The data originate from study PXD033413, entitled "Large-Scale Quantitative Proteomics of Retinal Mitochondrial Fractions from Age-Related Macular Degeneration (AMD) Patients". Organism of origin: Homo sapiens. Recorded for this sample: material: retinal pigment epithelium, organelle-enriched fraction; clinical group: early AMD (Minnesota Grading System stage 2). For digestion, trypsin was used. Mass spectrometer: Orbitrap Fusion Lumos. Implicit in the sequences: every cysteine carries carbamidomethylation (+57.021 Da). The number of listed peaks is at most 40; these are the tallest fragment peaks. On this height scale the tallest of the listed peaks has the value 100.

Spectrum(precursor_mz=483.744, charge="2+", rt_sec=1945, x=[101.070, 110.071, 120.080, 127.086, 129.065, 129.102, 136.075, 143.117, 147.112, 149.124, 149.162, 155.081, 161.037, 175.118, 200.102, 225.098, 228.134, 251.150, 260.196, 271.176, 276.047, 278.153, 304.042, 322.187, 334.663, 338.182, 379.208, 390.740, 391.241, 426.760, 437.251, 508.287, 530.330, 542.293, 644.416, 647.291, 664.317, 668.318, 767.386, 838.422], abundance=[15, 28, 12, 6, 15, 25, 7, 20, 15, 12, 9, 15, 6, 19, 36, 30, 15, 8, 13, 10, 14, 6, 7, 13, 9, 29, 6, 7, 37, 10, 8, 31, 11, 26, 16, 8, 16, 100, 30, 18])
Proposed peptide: GAAVCAYVR
Confidence: very strong
Alternatives: none found
PTMs: only the fixed ones
Molecular formula: C41H67N13O12S
Theoretical neutral mass: 965.4753 Da
Intensity explained: 40%
Bonds covered: 6 of 8
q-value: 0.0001
Source protein: Alpha-1,3/1,6-mannosyltransferase ALG2 (ALG2, Q9H553)
Residues: 85-93
Species: Homo sapiens
Observed mass: 965.473 Da
Residues whose order the peaks leave open: G1-A2, Y7-V8
Annotation: {"101.070": "a2", "129.065": "b2", "136.075": "imm Y", "175.118": "y1", "200.102": "b3", "334.663": "y5++", "437.251": "y3", "508.287": "y4", "668.318": "y5", "767.386": "y6", "838.422": "y7"}